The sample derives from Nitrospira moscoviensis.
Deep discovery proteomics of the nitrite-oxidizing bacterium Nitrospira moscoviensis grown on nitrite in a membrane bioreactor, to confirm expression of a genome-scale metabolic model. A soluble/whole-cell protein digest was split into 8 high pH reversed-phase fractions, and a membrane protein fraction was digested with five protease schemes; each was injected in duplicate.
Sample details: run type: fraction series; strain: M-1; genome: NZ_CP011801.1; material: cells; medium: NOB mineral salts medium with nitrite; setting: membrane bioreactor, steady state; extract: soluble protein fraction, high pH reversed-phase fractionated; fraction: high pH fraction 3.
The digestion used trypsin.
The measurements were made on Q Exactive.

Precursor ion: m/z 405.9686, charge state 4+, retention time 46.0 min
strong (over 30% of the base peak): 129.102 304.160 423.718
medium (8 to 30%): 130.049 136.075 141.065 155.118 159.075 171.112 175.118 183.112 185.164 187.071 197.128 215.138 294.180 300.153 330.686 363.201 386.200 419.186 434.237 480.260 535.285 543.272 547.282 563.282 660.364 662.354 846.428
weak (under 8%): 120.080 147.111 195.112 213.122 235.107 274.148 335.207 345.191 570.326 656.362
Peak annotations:
175.118	y1 +R
304.160	y2 +E
419.186	y3 +D
547.282	y4 +K
274.148	y4^2
660.364	y5 +L
330.686	y5^2
846.428	y7 +GE
423.718	y7^2
480.260	y8^2 +L
363.201	b3 +KYA
434.237	b4 +A
563.282	b5 +E
662.354	b6 +V
386.200	y6-18^2
345.191	b3-18
335.207	a3
535.285	a5
159.075	internal GE-28
171.112	internal LG
187.071	internal GE
235.107	internal YA
300.153	internal AEV
136.075	imm(Y)
Possible identities:
1. KYAAEVLGELKDER (99%)
Protein match: HEAT repeat domain-containing protein (NITMOv2_4495, A0A0K2GJ17)
Organism: Nitrospira moscoviensis
Observed mass: 1619.845 Da
Residues the ladder does not order: K1-A3, G8-E9